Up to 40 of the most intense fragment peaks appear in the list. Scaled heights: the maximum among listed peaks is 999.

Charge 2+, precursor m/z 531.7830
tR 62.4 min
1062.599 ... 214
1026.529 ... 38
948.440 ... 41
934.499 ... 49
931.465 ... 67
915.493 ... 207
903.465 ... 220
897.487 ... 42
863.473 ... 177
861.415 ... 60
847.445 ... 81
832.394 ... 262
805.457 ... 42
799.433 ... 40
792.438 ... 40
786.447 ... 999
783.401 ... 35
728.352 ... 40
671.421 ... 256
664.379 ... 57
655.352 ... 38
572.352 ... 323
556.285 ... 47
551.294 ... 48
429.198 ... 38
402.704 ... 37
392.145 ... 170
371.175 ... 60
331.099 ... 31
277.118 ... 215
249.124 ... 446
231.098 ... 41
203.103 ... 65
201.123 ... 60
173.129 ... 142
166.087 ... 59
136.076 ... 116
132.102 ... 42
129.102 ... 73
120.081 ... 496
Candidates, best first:
- FEDVGRQVL: 99%
Modifications: none | Share of listed intensity explained: 68% | Bonds covered: 6 of 8 | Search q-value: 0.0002 | Protein match: Mitochondrial-processing peptidase subunit alpha (PMPCA, Q10713) | Organism: Homo sapiens | Residues whose order the peaks leave open: G5-Q7
Labelled peaks:
132.102	y1
572.352	y5
671.421	y6
786.447	y7
915.493	y8
277.118	b2
392.145	b3
832.394	b7
931.465	b8
897.487	y8-18
249.124	a2
903.465	a8
120.081	Imm-F
Likely also present: TVAQITQRF (2+, m/z 532.30): y1 166.087, b2 201.123, y4 551.294, y5 664.379, y6 792.438, y7 863.473

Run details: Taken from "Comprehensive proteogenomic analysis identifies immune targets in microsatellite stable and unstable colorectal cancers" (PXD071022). Species sampled: Homo sapiens. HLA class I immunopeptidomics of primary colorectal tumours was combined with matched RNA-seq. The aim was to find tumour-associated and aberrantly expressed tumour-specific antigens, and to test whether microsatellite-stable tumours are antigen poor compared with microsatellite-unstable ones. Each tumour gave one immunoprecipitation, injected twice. Sample conditions: material: primary tumor tissue (large intestine); clinical group: colorectal adenocarcinoma; extract: HLA class I peptides (W6/32 immunoprecipitation). Measurement was carried out with no protease digestion. The mass spectrometer used for acquisition was Orbitrap Ascend.